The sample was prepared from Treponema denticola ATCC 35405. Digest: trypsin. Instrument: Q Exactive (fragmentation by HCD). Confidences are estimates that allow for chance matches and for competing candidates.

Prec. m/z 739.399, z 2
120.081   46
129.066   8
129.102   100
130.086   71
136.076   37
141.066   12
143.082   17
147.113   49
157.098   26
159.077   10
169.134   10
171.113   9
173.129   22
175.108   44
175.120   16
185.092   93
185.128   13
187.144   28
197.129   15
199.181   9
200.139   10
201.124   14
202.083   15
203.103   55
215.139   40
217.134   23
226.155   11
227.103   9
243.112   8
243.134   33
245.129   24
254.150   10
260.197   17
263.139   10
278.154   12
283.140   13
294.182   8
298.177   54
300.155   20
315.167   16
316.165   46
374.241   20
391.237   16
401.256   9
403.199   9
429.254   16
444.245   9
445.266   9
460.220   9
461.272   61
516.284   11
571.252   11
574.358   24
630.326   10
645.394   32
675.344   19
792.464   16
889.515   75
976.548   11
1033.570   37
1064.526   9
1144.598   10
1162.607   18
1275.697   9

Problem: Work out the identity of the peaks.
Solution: imm F (120.08), y1-H2O (129.10), y1-NH3 (130.09), y1 (147.11), internal LS-CO (173.13), a2 (175.11), b2-H2O (185.09), internal AL (185.13), internal TL-CO (187.14), internal TL-H2O (197.13), internal LS (201.12), internal SN (202.08), b2 (203.10), internal TL (215.14), internal PF-CO (217.13), internal LE (243.13), internal PF (245.13), y2 (260.20), b3-H2O (298.18), internal LEG (300.16), internal LSN (315.17), internal PFA (316.17), y3 (374.24), internal SPFA (403.20), internal PFAL (429.25), y4-NH3 (444.25), y8++ (445.27), y4 (461.27), internal PFALS (516.28), y5 (574.36), internal PFALSN (630.33), y6 (645.39), y7 (792.46), y8 (889.52), y9 (976.55), y10 (1033.57), y11-H2O (1144.60), y11 (1162.61), y12 (1275.70)

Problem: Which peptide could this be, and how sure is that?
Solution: TTLEGSPFALSNLK (prob. 99%)

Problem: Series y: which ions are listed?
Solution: y1, y2, y3, y4, y5, y6, y7, y8, y9, y10, y11 and y12.

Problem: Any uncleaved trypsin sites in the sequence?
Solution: The peptide contains none.

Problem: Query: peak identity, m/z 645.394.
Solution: That peak, m/z 645.394, is y6: the last 6 residues (ALSNLK), charge 1+.